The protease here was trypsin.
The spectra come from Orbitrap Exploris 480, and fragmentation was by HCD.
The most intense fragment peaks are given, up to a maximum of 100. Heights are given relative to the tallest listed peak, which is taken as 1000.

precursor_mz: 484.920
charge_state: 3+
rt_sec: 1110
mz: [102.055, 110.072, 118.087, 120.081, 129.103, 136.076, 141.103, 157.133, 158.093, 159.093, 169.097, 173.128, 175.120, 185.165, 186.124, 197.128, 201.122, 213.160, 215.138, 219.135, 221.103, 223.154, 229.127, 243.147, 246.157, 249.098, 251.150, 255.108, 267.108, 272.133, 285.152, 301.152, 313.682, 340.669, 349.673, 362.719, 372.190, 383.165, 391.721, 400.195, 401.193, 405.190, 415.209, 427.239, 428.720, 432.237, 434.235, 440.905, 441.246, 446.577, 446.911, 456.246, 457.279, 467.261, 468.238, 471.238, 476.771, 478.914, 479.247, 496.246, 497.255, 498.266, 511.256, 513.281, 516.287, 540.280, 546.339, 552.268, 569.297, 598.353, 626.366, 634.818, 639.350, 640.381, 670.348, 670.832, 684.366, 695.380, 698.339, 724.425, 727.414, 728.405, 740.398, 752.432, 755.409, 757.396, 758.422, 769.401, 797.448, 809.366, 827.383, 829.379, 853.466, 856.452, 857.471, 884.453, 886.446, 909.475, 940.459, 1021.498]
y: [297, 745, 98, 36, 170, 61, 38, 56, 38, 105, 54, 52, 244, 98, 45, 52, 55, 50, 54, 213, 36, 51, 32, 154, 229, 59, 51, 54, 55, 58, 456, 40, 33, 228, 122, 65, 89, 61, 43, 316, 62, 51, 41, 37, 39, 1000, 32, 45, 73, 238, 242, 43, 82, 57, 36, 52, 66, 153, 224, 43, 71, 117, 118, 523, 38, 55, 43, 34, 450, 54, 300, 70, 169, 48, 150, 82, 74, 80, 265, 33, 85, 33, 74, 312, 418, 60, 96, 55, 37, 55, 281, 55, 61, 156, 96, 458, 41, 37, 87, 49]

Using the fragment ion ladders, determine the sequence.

The precursor has m/z 484.920 and charge 3+, which gives a neutral mass of 1451.738 Da.

y series, read from the C-terminus, starting from water plus a proton (19.018):
y1 175.120: +156.102 = R
y2 246.157: +71.037 = A
y3 432.237: +186.080 = W
y4 569.297: +137.060 = H
y5 698.339: +129.042 = E
y6 827.383: +129.044 = E
y7 940.459: +113.076 = L/I
Step from the final y ion to the whole peptide (MH+): 512.29 = a gap that this step does not resolve

b series (read from the N-terminus; start 1.007, a proton):
b ion 400.195: +399.188 = a gap that this step does not resolve
b ion 513.281: +113.086 = L/I
b ion 626.366: +113.085 = L/I
b ion 755.409: +129.043 = E
b ion 884.453: +129.044 = E

Reading, N- to C-terminus: <399.188>LLEEHWAR (unresolved stretches are given as masses). I and L are not distinguished.

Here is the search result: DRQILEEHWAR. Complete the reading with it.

The gap of 399.188 is DRQ, calculated 399.187.
The peptide's calculated mass is 1451.727 Da.

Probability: 0.99
Marked peaks:
- imm. E, 102.055
- imm. H, 110.072
- y1-NH3, 158.093
- imm. W, 159.093
- y1, 175.120
- y2, 246.157
- internal EH-H2O, 249.098
- b2-NH3, 255.108
- internal EH, 267.108
- y4++, 285.152
- y5-H2O++, 340.669
- y5++, 349.673
- b3-NH3, 383.165
- b3, 400.195
- y6-H2O++, 405.190
- y3-NH3, 415.209
- y3, 432.237
- y10+++, 446.577
- y10+++ 13C, 446.911
- precursor-H2O+++, 478.914
- precursor-NH3+++, 479.247
- b8++, 511.256
- b4, 513.281
- y4-NH3, 552.268
- y4, 569.297
- b5, 626.366
- y5, 698.339
- a6, 727.414
- b6, 755.409
- y6-H2O, 809.366
- y6, 827.383
- a7, 856.452
- b7, 884.453
- y7, 940.459